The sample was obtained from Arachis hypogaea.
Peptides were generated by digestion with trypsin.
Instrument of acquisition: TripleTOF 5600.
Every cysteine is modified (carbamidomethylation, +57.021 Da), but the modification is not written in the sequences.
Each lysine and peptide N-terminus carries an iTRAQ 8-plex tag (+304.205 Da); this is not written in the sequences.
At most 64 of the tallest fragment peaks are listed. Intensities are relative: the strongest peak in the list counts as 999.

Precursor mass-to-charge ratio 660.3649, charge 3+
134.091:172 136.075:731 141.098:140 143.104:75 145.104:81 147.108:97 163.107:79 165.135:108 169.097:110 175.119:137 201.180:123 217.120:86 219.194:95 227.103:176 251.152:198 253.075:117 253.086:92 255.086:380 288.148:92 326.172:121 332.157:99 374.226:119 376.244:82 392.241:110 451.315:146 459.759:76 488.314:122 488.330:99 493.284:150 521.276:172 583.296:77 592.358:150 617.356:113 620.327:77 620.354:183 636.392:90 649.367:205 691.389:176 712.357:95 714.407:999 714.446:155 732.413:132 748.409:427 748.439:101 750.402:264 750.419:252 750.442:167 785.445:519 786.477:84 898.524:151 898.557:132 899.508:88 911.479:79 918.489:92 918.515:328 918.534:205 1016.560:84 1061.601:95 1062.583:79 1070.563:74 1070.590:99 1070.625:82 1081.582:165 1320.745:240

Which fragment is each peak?
ion	m/z
y1 +R	175.119
y4 +VLT	488.314
y5 +E	617.356
y6 +P	714.407
y7 +A	785.445
y8 +I	898.524
y9 +Y	1061.601
b1 +S	392.241
b2 +T	493.284
b3 +V	592.358
b4 +G	649.367
b5 +T	750.419
b7 +PA	918.515
b8 +Y	1081.582
b5-H2O	732.413
internal-PAY	332.157
Imm-Y	136.075

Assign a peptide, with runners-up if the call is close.
STVGTPAYIAPEVLTR
Estimated probability: 0.99